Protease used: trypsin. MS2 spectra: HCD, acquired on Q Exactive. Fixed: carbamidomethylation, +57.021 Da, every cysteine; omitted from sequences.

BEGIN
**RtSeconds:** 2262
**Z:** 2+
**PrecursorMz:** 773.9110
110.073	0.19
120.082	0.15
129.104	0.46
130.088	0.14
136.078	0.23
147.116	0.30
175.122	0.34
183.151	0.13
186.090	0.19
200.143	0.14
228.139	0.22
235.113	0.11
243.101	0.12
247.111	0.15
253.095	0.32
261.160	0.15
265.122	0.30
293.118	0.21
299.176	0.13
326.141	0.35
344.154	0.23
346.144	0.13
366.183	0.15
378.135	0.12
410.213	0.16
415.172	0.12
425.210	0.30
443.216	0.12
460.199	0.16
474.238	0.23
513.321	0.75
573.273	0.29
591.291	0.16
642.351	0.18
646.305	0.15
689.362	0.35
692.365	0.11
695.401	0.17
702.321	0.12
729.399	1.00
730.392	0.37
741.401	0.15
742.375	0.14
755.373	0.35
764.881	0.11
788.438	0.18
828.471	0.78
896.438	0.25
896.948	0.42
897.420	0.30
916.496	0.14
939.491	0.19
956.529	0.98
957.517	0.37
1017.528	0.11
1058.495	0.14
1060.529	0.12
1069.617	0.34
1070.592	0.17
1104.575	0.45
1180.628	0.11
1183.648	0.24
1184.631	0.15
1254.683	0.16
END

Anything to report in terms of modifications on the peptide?
Nope.

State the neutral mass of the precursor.
1545.807 Da = 2 × (m/z − 1.00728).

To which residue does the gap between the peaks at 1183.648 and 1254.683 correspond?
The step is 71.035; alanine (A) has residue mass 71.037 and matches it.

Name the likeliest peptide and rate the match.
EYANLQVSEPQIR (confidence 99%)

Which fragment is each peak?
| m/z | ion |
|---|---|
| 136.078 | immonium Y |
| 175.122 | y1 |
| 265.122 | a2 |
| 293.118 | b2 |
| 299.176 | internal ANL |
| 346.144 | b3-H2O |
| 513.321 | y4 |
| 573.273 | b5-H2O |
| 591.291 | b5 |
| 702.321 | b6-NH3 |
| 729.399 | y6 |
| 828.471 | y7 |
| 939.491 | y8-NH3 |
| 956.529 | y8 |
| 1069.617 | y9 |
| 1183.648 | y10 |
| 1254.683 | y11 |

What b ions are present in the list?
b2 and b5.